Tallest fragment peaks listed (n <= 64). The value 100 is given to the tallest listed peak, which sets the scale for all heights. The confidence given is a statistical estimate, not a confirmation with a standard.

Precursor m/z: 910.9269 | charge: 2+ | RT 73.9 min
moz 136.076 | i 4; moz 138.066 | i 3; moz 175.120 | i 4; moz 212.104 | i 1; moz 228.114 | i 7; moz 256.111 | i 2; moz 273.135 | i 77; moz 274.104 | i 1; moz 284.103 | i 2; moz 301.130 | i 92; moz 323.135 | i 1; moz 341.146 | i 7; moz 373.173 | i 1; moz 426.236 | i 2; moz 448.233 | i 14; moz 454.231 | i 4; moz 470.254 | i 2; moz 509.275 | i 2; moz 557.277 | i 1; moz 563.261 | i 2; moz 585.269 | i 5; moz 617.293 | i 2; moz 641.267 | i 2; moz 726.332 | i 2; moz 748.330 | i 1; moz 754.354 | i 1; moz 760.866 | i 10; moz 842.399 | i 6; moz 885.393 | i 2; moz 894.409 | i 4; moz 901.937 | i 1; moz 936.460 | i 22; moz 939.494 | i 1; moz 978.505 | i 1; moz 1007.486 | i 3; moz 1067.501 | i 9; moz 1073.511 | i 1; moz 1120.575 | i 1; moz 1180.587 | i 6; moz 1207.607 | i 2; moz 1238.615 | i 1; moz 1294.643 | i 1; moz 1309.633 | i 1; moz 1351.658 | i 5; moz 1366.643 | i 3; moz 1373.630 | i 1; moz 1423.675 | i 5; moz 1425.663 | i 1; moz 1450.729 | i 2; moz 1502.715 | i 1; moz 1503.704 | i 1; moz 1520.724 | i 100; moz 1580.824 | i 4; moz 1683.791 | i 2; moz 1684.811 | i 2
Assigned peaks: 175.120 [y1] | 448.233 [y4] | 563.261 [y5] | 936.460 [y8] | 1067.501 [y9] | 1180.587 [y10] | 1309.633 [y11] | 1366.643 [y12] | 1423.675 [y13] | 1520.724 [y14] | 760.866 [y14 2+] | 1683.791 [y15] | 842.399 [y15 2+] | 301.130 [b2] | 641.267 [b6] | 754.354 [b7] | 885.393 [b8] | 1373.630 [b12] | 1502.715 [y14-H2O] | 1503.704 [y14-NH3] | 273.135 [a2] | 212.104 [internal PGG] | 341.146 [internal PGGE] | 454.231 [internal PGGEI] | 585.269 [internal PGGEIM] | 136.076 [imm. Y]
Putative peptide: HYPGGEIMPIYDAAMR - secure, 99%
Modified residues: none | Elemental formula: C81H121N21O23S2 | Monoisotopic mass: 1819.8386 Da | Intensity explained: 86% | Backbone bonds with an ion: 11 of 15 | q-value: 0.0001 | Neutral mass: 1819.839 Da

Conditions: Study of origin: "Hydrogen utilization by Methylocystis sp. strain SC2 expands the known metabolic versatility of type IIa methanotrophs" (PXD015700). Source species: Methylocystis hydrogenophila. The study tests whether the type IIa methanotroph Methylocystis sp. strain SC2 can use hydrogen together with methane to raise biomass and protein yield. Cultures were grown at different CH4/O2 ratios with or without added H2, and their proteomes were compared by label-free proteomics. Recorded for this sample: strain: SC2; material: cells. Proteolysis: trypsin. Spectra from Q Exactive.